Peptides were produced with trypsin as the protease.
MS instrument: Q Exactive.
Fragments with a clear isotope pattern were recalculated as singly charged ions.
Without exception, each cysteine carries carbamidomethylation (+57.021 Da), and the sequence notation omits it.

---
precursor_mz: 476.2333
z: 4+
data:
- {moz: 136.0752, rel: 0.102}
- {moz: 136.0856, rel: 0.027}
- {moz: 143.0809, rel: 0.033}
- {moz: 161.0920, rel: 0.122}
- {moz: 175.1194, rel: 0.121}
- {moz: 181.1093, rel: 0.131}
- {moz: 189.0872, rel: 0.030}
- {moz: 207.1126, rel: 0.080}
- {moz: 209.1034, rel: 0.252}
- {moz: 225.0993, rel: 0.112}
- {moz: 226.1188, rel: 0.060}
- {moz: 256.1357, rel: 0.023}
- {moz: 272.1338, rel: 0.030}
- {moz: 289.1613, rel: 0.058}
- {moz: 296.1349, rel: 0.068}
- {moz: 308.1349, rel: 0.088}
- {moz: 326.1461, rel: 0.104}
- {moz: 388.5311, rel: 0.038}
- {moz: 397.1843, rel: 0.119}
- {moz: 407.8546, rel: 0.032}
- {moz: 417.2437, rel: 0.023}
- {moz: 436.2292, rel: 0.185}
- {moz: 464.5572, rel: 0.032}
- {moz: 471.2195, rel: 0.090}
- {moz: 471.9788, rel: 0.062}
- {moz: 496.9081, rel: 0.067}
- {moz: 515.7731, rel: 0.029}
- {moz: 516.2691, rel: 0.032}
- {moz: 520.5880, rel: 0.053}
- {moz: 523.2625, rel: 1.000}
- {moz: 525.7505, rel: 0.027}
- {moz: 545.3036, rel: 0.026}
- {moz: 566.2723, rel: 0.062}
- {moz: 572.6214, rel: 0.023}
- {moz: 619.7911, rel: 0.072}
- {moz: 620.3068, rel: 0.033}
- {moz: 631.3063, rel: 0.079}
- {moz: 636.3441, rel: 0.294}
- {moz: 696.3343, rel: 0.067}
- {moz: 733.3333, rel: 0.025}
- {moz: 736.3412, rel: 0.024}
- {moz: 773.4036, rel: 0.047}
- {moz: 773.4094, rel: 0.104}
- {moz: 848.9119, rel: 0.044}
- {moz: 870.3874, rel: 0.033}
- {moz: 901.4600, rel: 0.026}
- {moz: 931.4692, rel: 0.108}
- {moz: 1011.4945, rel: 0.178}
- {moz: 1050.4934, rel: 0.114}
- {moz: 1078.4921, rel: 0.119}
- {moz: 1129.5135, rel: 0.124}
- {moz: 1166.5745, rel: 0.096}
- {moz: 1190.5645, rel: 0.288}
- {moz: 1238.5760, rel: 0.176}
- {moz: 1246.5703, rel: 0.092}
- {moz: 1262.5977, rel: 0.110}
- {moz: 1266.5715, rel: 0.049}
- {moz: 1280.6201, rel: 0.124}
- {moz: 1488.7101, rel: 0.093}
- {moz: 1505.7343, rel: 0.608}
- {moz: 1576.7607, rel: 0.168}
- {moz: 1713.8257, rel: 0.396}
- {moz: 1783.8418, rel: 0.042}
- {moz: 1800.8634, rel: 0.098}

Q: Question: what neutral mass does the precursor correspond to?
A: By the relation M = (m/z − 1.00728) × 4, M is 1900.904 Da.

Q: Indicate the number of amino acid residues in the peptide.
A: It has 16 residues.

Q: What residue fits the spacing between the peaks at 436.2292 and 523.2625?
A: That is a gap of 87.0333, so it matches serine (S) (residue mass 87.0320).

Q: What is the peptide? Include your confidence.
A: TSHAPQNHQQHLSFNR
Match confidence: near certain

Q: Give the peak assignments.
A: a(2) = 161.09, y(1) = 175.12, int HA-CO = 181.11, b(2) = 189.09, int HA = 209.10, int SH = 225.10, int PQ = 226.12, y(2)-NH3 = 272.13, y(2) = 289.16, int SHA = 296.13, b(3)-H2O = 308.13, b(3) = 326.15, b(4) = 397.18, y(3) = 436.23, p-NH3^4+ = 471.98, y(4) = 523.26, y(5) = 636.34, y(11)-NH3^2+ = 696.33, int PQNHQQ = 733.33, b(7) = 736.34, y(6) = 773.40, y(14)-NH3^2+ = 848.91, y(7) = 901.46, b(10) = 1129.51, y(9) = 1166.57, a(11) = 1238.58, y(10)-H2O = 1262.60, b(11) = 1266.57, y(10) = 1280.62, y(12)-NH3 = 1488.71, y(12) = 1505.73, y(13) = 1576.76, y(14) = 1713.83, y(15)-NH3 = 1783.84, y(15) = 1800.86

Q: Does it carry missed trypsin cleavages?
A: Missed sites: 0.

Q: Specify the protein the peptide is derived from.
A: Decapping nuclease (NEMVEDRAFT_v1g221590, A7T2Z5), residues 15 to 30.

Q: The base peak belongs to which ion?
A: It is y(4) at m/z 523.2625: the last 4 residues (SFNR), charge 1+.